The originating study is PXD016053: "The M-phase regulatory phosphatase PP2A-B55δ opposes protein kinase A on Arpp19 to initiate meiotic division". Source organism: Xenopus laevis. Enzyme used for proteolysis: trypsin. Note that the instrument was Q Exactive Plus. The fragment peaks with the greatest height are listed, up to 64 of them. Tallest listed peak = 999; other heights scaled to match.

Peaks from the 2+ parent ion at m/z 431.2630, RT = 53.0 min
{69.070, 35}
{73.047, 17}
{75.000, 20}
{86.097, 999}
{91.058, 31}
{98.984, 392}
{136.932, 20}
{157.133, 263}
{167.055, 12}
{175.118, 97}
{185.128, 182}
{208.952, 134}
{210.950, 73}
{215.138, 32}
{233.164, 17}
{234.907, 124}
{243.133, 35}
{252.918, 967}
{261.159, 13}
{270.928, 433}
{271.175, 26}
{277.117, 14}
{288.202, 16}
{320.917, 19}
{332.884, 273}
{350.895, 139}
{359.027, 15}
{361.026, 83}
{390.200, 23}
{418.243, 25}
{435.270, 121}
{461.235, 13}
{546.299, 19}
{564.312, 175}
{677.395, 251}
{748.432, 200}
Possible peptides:
1. IAIEFLR	98%
Modifications: none
Precursor error: -0.6 ppm
Matched intensity: 47%
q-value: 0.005
Observed mass: 860.511 Da
Fragment annotation:
- 175.118: y1
- 288.202: y2
- 435.270: y3
- 564.312: y4
- 677.395: y5
- 748.432: y6
- 185.128: b2
- 271.175: y2-NH3
- 418.243: y3-NH3
- 546.299: y4-H2O
- 157.133: a2
- 215.138: internal IE-CO
- 233.164: internal FL-CO
- 243.133: internal IE
- 261.159: internal FL
- 277.117: internal EF
- 390.200: internal IEF
- 461.235: internal AIEF
- 86.097: Imm-L/I